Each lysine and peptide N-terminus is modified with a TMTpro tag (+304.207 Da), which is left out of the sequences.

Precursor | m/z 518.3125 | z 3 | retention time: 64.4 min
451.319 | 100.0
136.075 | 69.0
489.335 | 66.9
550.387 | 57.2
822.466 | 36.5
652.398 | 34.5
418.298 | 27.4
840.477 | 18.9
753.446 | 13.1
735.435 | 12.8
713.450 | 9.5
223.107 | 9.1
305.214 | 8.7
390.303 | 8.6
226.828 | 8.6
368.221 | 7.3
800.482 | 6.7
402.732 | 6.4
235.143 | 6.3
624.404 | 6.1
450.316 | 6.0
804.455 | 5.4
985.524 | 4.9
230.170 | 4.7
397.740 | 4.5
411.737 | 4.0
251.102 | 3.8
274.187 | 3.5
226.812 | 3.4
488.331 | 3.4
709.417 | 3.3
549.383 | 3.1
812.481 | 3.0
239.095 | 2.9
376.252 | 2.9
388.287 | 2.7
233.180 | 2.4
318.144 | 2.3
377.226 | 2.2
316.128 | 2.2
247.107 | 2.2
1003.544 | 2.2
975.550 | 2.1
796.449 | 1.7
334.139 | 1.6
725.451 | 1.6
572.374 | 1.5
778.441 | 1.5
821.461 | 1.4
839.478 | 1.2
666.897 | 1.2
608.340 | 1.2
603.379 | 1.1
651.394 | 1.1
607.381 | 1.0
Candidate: IAYTSYVK
Confidence: 99%
Mods: only the fixed ones
Theoretical neutral mass: 1551.9158 Da
Bonds covered: 7 of 7
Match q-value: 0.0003
Protein match: Tol-Pal system protein TolB (tolB, Q6MRB2)
Location: 230-237
Species: Bdellovibrio bacteriovorus
Order not shown by the fragments: none
Fragment matches: 451.32 (y1), 136.08 (immonium Y), 489.34 (b2), 550.39 (y2), 822.47 (b5-H2O), 652.40 (b3), 418.30 (b1), 840.48 (b5), 753.45 (b4), 735.44 (b4-H2O), 713.45 (y3), 223.11 (internal SY-CO), 305.21 (whole tag), 390.30 (a1), 800.48 (y4), 624.40 (a3), 985.52 (b6-H2O), 251.10 (internal SY), 812.48 (a5), 1003.54 (b6), 975.55 (a6), 725.45 (a4)

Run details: The biological material was derived from Bdellovibrio bacteriovorus HD100. The study measures the proteome of the predatory bacterium Bdellovibrio bacteriovorus HD100 across its whole predatory life cycle on Escherichia coli K-12 MG1655 prey, sampling from 15 min to 7 h after mixing, plus attack-phase predator and prey-only controls. Each biological replicate (five in total) was TMTpro 18-plex labelled with a pooled reference, then fractionated at high pH before LC-MS/MS. Proteolysis was carried out with trypsin. The mass spectrometer used for acquisition was Orbitrap Fusion Lumos.